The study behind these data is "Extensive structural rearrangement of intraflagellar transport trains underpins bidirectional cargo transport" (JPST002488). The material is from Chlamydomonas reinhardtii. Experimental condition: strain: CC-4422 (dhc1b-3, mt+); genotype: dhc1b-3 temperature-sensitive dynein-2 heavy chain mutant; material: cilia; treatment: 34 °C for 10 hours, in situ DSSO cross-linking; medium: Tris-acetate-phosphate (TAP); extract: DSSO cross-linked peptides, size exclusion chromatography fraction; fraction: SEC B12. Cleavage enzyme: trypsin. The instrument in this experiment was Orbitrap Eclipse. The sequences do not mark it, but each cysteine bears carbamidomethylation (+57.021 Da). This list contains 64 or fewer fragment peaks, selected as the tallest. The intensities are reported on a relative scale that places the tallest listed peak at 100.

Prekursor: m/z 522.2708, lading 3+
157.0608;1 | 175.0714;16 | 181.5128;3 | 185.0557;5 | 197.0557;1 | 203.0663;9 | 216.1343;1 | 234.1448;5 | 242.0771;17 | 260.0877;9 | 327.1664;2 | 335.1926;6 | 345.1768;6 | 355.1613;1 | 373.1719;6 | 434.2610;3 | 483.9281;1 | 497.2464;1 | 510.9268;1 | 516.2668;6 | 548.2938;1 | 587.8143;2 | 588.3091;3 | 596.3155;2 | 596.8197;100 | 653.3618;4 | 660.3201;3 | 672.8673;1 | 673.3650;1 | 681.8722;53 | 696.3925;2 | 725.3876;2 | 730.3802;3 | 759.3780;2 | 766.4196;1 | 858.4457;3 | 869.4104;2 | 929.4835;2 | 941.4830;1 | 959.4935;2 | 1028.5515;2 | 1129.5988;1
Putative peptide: DSGLPRDQVYVTSK [99%]
Mods: none | Explained intensity: 91% | Species: Chlamydomonas reinhardtii | Neutral mass: 1563.791 Da
Interpreted peaks: a2 at 175.0714, b2-H2O at 185.0557, b2 at 203.0663, y2-H2O at 216.1343, y2 at 234.1448, b3-H2O at 242.0771, b3 at 260.0877, y3 at 335.1926, a4 at 345.1768, b4-H2O at 355.1613, b4 at 373.1719, y4 at 434.2610, y13+++ at 483.9281, PRDQ internal at 497.2464, precursor-H2O+++ at 516.2668, y9++ at 548.2938, y10-H2O++ at 587.8143, y10-NH3++ at 588.3091, PRDQV internal at 596.3155, y10++ at 596.8197, y11++ at 653.3618, y12-H2O++ at 672.8673, y12-NH3++ at 673.3650, y12++ at 681.8722, y6 at 696.3925, y13++ at 725.3876, PRDQVY internal at 759.3780, b8 at 869.4104